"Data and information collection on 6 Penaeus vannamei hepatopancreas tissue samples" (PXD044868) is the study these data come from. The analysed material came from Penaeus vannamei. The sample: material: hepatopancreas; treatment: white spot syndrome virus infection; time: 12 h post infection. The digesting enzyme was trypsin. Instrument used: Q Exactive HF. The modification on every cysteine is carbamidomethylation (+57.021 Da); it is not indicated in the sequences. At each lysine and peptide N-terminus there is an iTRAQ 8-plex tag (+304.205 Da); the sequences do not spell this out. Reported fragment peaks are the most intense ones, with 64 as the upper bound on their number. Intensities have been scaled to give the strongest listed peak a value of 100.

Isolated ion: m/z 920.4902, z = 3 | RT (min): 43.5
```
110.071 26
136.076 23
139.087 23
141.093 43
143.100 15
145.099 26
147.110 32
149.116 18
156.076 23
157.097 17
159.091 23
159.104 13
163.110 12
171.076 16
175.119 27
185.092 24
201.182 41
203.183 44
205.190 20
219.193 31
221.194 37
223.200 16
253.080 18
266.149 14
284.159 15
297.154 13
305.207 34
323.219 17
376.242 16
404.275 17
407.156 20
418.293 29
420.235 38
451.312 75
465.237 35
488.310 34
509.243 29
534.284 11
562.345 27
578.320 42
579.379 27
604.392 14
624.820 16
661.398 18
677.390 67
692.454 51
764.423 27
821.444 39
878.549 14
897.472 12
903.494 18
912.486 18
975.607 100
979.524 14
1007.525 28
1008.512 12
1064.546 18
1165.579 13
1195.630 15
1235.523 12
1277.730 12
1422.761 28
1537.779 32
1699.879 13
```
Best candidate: CIVSGWGTTSEGGSTPSVLQK
Reliability: 99%
Runners-up: none
Formula: C105[13C]14H195N31[15N]2O39S
Calculated monoisotopic mass: 2758.4421 Da
Precursor error: +2.4 ppm
Intensity explained: 41%
Bond coverage: 14 of 20
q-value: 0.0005
Termini: one end was not made by the enzyme
Residues whose order the peaks leave open: T9-E11, G12-T15, S17-V18
Fragment matches: 159.091 = imm(W), 266.149 = int. PSV-H2O, 284.159 = int. PSV, 451.312 = y1, 465.237 = b1, 488.310 = y6++, 562.345 = y2-NH3, 578.320 = b2, 579.379 = y2, 677.390 = b3, 692.454 = y3, 764.423 = b4, 821.444 = b5, 878.549 = y5, 975.607 = y6, 979.524 = a6, 1007.525 = b6, 1064.546 = b7, 1165.579 = b8, 1277.730 = y10